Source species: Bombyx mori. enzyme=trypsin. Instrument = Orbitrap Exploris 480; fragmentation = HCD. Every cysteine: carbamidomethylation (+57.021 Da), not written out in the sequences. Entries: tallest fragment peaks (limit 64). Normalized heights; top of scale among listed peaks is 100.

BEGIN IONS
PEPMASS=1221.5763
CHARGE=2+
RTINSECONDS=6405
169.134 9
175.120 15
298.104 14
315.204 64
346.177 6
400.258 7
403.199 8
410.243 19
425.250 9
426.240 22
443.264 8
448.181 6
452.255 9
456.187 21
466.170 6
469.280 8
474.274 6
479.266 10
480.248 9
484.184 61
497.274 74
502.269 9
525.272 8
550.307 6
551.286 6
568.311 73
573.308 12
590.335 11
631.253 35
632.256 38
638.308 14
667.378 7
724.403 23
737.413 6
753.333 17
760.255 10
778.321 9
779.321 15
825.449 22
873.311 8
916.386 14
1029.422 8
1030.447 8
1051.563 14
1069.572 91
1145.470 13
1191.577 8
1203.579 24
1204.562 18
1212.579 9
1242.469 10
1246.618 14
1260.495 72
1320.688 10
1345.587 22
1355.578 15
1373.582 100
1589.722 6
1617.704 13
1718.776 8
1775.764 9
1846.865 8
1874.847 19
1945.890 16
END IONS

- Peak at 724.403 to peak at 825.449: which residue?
  Gap 101.046: threonine (T), residue mass 101.048.

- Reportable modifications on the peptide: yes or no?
  Yes, it is modified: ammonia loss on N19.

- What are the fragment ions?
  400.258: y4, 497.274: y5, 568.311: y6, 667.378: y7, 724.403: y8, 825.449: y9, 1069.572: y11, 638.308: b6, 753.333: b7, 1030.447: b9, 1145.470: b10, 1260.495: b11, 1373.582: b12, 1617.704: b14, 1775.764: b16, 1874.847: b17, 1945.890: b18, 480.248: y5-NH3, 551.286: y6-NH3, 1051.563: y11-H2O, 1355.578: b12-H2O, 1345.587: a12, 1212.579: precursor-H2O²⁺, 346.177: PFT internal, 403.199: PFTG internal, 502.269: PFTGV internal, 573.308: PFTGVA internal

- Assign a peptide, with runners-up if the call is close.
  1) GWTGVHDYNDDIPFTGVAN[Ammonia-loss]GPVK | 0.90